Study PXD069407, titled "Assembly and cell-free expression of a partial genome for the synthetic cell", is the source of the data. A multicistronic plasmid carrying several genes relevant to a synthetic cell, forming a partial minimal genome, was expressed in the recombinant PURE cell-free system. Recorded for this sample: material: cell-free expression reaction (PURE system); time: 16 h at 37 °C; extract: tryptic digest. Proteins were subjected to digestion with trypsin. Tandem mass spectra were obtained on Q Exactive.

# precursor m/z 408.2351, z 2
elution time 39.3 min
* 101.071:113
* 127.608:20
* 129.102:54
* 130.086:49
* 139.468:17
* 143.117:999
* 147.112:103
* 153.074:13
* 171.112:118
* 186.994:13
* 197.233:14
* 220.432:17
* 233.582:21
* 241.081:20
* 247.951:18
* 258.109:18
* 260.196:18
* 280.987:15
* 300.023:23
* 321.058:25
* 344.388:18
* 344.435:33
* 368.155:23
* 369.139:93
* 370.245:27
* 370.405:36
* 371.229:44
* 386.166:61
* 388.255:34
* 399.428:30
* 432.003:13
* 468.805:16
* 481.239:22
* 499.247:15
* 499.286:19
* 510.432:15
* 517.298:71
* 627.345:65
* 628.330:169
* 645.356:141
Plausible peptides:
  GIQEQLK (0.99)
Molecular formula: C35H62N10O12 | Calculated mass: 814.4549 Da | Matched intensity: 81% | Backbone bonds with an ion: 5 of 6 | Measured neutral mass: 814.456 Da | Residues whose order the peaks leave open: G1-I2
Ion assignments:
* 101.071:113 [Q immonium]
* 127.608:20 [?]
* 129.102:54 [y1-H2O+]
* 130.086:49 [y1-NH3+]
* 139.468:17 [?]
* 143.117:999 [a2+]
* 147.112:103 [y1+]
* 153.074:13 [?]
* 171.112:118 [b2+]
* 186.994:13 [?]
* 197.233:14 [?]
* 220.432:17 [?]
* 233.582:21 [?]
* 241.081:20 [?]
* 247.951:18 [?]
* 258.109:18 [QE internal]
* 260.196:18 [y2+]
* 280.987:15 [?]
* 300.023:23 [?]
* 321.058:25 [?]
* 344.388:18 [?]
* 344.435:33 [?]
* 368.155:23 [QEQ-H2O internal]
* 369.139:93 [?]
* 370.245:27 [y3-H2O+]
* 370.405:36 [?]
* 371.229:44 [y3-NH3+]
* 386.166:61 [QEQ internal]
* 388.255:34 [y3+]
* 399.428:30 [?]
* 432.003:13 [?]
* 468.805:16 [?]
* 481.239:22 [?]
* 499.247:15 [IQEQ internal]
* 499.286:19 [y4-H2O+]
* 510.432:15 [?]
* 517.298:71 [y4+]
* 627.345:65 [y5-H2O+]
* 628.330:169 [y5-NH3+]
* 645.356:141 [y5+]